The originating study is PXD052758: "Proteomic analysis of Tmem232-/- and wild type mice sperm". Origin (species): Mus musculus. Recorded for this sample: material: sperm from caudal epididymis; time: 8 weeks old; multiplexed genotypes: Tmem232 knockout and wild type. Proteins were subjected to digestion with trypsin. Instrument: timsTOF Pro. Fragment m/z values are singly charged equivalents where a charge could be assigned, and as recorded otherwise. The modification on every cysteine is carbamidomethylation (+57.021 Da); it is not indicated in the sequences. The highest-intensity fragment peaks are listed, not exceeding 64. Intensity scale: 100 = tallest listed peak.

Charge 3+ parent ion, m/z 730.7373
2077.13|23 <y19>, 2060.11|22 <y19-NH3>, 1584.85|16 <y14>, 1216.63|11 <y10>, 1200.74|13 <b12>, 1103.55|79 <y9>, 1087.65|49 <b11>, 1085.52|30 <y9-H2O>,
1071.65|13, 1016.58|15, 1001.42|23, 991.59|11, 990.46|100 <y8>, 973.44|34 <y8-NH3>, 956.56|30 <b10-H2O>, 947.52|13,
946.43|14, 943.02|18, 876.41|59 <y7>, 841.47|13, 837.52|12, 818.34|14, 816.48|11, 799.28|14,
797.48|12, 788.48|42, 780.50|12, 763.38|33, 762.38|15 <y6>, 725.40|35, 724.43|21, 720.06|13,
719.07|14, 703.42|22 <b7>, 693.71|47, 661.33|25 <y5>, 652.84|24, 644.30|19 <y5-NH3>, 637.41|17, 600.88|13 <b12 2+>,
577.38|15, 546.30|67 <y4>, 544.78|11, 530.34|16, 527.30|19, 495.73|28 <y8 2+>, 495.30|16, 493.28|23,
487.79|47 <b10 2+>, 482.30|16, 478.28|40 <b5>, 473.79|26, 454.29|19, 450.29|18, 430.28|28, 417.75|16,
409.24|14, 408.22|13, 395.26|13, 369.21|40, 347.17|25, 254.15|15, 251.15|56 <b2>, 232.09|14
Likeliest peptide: LHGGLKPLASLLNNTDNKER [very high]
Calculated mass: 2189.1917 Da
Bond coverage: 12 of 19
Species: Mus musculus
Measured neutral mass: 2189.190 Da